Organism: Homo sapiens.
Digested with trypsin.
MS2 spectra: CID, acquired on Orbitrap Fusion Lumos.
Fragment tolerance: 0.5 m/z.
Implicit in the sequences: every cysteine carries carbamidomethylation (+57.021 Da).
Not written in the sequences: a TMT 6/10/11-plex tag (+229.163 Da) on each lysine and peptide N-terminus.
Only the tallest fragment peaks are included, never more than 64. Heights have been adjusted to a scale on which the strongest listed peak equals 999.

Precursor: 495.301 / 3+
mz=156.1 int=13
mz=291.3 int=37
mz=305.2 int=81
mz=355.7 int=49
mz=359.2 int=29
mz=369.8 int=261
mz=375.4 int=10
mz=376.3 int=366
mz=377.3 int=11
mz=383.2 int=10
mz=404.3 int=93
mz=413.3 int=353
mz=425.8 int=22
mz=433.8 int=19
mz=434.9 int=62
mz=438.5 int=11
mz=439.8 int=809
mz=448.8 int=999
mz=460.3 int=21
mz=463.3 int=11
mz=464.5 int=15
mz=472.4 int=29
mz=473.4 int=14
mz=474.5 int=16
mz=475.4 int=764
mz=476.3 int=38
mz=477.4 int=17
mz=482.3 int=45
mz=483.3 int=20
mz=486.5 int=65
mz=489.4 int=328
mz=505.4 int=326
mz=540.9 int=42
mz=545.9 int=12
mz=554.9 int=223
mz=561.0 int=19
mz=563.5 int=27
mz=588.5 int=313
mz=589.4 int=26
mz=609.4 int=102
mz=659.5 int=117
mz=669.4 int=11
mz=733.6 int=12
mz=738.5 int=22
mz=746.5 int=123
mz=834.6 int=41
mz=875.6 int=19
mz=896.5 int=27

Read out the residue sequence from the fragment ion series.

Precursor m/z 495.301, charge 3+, neutral mass 1482.881 Da.

y series, C-terminal residue first, counted from water plus a proton (19.018):
y1 376.3: +357.3 = K(+229.16)
y2 475.4: +99.1 = V
y3 588.5: +113.1 = L/I
y4 659.5: +71.0 = A
y5 746.5: +87.0 = S
y6 875.6: +129.1 = E
Mass difference, last y ion to MH+: 608.3 = an unassigned stretch

Start at 1.007 (a proton) and follow the b series from the N-terminus:
b1 359.2: +358.2 = E with the terminal +229.16
b2 472.4: +113.2 = L/I
b3 609.4: +137.0 = H
b4 738.5: +129.1 = E
b6 896.5: +158.0 = tentatively A + S, or G + T, order unknown
Difference between MH+ less water and the last b ion: 569.4 = an unassigned stretch

The peptide assignment is ELHESAIVK, for which the calculated mass is 1482.881 Da. These steps cannot tell L from I.

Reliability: confident
Identified fragments: b3++ = 305.2; b1 = 359.2; b4++ = 369.8; y1 = 376.3; y1 isotope = 377.3; b5-H2O++ = 404.3; b5++ = 413.3; b6-H2O++ = 439.8; b6++ = 448.8; b2 = 472.4; y2 = 475.4; y2 isotope = 476.3; p-H2O+++ = 489.4; b7++ = 505.4; y8++ = 563.5; y3 = 588.5; y3 isotope = 589.4; b3 = 609.4; y4 = 659.5; b4 = 738.5; y5 = 746.5; y6 = 875.6; b6 = 896.5